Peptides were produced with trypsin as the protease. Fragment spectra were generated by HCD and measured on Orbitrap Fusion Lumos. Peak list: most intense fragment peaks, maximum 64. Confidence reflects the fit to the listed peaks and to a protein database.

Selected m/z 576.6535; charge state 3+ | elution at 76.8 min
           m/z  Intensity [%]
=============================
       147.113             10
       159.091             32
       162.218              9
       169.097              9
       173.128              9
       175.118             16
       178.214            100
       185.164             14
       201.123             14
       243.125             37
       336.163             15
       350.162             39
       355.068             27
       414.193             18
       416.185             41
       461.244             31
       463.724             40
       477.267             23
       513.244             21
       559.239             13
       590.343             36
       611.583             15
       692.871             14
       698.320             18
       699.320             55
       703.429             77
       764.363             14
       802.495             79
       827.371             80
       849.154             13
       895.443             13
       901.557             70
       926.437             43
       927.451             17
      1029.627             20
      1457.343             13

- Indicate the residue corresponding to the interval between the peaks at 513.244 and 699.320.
  The match is tryptophan (W): gap 186.076, residue mass 186.079.

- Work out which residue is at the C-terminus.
  K (lysine).

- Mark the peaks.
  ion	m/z
y1+	147.113
immonium W	159.091
b6++	350.162
b7++	414.193
b4+	416.185
b8++	463.724
y4+	477.267
b5+	513.244
y5+	590.343
b6+	699.320
y6+	703.429
y7+	802.495
b7+	827.371
y8+	901.557
b8+	926.437
y9+	1029.627

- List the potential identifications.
  RGDSPWQVVLLDSKK (firm, 99%)

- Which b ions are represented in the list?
  b4, b5, b6, b7 and b8.

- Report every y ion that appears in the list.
  y1, y4, y5, y6, y7, y8 and y9.

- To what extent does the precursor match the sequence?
  theoretical_mz=576.6528; error=+1.2 ppm.

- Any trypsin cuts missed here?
  The count is 2, after R1 and K14.